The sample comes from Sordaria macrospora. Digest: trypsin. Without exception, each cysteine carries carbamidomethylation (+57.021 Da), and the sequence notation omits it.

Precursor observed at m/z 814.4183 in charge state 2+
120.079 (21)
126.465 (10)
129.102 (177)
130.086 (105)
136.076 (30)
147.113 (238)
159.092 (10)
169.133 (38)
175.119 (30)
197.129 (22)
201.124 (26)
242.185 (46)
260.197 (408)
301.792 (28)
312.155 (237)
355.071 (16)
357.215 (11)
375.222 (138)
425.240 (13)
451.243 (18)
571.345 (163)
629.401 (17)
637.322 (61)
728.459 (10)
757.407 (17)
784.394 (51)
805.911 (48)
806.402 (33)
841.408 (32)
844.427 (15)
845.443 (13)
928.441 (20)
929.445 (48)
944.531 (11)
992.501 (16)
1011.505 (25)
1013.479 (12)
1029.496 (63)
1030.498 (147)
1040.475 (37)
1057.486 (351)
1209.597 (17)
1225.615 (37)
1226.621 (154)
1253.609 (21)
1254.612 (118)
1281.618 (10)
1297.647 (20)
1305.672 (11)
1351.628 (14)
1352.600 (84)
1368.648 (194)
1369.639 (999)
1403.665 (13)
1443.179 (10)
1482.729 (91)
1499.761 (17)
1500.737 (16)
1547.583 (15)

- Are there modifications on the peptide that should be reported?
  No, nothing to report.

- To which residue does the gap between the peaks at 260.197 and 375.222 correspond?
  The step is 115.025; aspartate (D) has residue mass 115.027 and matches it.

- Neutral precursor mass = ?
  1626.822 Da [(m/z − 1.00728) × 2].

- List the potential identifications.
  RFFWFGSEPVDLK
Chance of being right: 99%

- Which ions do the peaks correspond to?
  {"147.113": "y1+", "260.197": "y2+", "375.222": "y3+", "571.345": "y5+", "844.427": "y8+", "451.243": "b3+", "637.322": "b4+", "784.394": "b5+", "841.408": "b6+", "928.441": "b7+", "1057.486": "b8+", "1253.609": "b10+", "1368.648": "b11+", "129.102": "y1-H2O+", "130.086": "y1-NH3+", "242.185": "y2-H2O+", "357.215": "y3-H2O+", "1040.475": "b8-NH3+", "1029.496": "a8+", "1225.615": "a10+", "805.911": "precursor-NH3++", "169.133": "internal-PV-CO", "197.129": "internal-PV", "312.155": "internal-PVD", "425.240": "internal-PVDL", "120.079": "immonium F", "159.092": "immonium W"}

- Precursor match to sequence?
  That is an error of +1.6 ppm, since the calculated m/z is 814.4170.